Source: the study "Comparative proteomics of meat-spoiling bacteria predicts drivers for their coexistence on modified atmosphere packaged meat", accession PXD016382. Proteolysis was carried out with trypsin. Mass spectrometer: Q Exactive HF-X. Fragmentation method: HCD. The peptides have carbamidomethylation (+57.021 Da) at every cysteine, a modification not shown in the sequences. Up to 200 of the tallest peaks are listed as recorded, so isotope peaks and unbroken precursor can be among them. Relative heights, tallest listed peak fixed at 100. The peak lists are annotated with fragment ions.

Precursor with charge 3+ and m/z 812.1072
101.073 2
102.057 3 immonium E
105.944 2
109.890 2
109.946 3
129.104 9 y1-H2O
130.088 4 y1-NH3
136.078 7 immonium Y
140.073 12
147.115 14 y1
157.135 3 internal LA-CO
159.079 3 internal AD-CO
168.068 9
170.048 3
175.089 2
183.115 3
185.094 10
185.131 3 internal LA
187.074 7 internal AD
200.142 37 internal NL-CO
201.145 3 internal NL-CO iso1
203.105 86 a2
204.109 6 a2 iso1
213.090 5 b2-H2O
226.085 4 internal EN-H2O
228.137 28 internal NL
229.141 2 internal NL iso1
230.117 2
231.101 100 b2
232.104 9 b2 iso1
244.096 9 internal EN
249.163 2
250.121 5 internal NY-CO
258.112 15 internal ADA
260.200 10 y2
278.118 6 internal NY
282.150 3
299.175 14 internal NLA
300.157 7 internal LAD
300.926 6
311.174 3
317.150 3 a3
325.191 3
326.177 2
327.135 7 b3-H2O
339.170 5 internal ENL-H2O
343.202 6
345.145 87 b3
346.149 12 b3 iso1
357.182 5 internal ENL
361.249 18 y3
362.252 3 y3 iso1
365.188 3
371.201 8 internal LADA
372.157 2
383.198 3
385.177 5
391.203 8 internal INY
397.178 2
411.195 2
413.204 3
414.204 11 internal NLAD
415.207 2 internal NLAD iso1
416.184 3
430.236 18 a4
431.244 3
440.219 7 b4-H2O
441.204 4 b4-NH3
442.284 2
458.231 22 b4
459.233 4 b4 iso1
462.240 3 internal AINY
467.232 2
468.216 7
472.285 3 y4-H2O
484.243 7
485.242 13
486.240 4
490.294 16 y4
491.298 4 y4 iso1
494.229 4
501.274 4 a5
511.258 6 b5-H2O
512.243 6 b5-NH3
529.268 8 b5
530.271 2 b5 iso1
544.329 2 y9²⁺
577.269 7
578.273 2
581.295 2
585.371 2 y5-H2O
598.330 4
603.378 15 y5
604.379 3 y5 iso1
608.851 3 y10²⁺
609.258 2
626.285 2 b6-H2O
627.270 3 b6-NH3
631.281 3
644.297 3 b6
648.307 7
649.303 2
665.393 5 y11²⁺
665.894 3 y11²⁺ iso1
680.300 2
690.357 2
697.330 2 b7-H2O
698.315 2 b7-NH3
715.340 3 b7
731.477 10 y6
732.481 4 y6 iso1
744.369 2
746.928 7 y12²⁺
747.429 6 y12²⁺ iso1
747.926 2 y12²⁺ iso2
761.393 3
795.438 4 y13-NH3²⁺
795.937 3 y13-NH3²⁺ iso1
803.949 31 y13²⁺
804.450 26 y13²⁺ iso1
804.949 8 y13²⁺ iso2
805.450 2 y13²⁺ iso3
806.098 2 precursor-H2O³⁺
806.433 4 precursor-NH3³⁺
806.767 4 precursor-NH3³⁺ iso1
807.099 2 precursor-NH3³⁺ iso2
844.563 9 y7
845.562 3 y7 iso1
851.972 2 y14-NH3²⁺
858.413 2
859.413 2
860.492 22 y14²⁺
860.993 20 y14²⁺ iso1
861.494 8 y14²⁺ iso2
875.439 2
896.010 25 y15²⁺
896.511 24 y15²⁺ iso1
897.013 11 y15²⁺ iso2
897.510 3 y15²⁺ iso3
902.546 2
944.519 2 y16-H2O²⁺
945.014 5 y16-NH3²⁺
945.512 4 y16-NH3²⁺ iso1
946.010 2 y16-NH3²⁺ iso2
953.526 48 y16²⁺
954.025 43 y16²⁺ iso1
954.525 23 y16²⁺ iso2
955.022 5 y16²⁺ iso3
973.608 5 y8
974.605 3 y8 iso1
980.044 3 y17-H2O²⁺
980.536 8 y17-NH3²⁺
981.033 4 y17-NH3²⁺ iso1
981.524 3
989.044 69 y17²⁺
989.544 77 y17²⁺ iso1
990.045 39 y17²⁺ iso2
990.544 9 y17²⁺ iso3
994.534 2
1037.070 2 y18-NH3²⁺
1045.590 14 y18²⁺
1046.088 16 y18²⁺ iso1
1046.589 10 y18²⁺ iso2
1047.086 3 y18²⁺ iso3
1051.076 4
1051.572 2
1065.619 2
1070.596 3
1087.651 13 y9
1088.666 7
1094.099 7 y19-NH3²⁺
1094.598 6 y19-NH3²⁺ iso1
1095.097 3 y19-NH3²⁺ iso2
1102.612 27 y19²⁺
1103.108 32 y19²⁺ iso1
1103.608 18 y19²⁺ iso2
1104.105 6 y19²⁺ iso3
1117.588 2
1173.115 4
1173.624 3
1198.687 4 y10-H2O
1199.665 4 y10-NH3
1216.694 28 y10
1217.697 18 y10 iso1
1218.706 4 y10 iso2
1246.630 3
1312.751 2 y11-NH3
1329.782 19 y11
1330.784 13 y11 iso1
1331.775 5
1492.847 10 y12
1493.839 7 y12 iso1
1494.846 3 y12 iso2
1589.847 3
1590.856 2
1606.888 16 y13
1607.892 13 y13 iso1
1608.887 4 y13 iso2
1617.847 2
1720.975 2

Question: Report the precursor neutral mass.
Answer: Using (m/z − 1.00728) × 3, the mass is 2433.300 Da.

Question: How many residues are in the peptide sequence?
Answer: 21 amino acid residues.

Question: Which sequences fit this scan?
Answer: TENLADAINYIENELKIETLK (prob. 99%)